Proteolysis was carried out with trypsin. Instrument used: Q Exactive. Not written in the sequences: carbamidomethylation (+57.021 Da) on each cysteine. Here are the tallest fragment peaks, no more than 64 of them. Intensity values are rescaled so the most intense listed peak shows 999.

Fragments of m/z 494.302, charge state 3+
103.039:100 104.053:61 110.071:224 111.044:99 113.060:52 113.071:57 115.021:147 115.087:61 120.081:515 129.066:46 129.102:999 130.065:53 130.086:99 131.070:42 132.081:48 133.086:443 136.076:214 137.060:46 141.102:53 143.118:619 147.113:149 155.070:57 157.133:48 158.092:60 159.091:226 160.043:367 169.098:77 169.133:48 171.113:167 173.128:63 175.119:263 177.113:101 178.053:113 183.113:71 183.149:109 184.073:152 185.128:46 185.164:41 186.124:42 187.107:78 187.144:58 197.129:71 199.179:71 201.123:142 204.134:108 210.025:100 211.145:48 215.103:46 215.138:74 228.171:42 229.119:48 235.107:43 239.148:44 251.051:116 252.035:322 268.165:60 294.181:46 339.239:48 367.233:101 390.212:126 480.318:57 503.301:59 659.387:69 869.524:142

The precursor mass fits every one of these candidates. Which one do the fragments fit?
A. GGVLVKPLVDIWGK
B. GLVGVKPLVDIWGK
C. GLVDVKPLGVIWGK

C, that is, GLVDVKPLGVIWGK. Matches (b and y ions) = 4 for A, 5 for B and 7 for C.

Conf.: 99%
Assignments: y1 at 147.113, y2 at 204.134, y3 at 390.212, y4 at 503.301, y6 at 659.387, y8 at 869.524, b2 at 171.113, y1-H2O at 129.102, y1-NH3 at 130.086, y2-H2O at 186.124, y2-NH3 at 187.107, a2 at 143.118, internal PLG at 268.165, internal KPL at 339.239, internal PLGV at 367.233, internal PLGVI at 480.318, immonium W at 159.091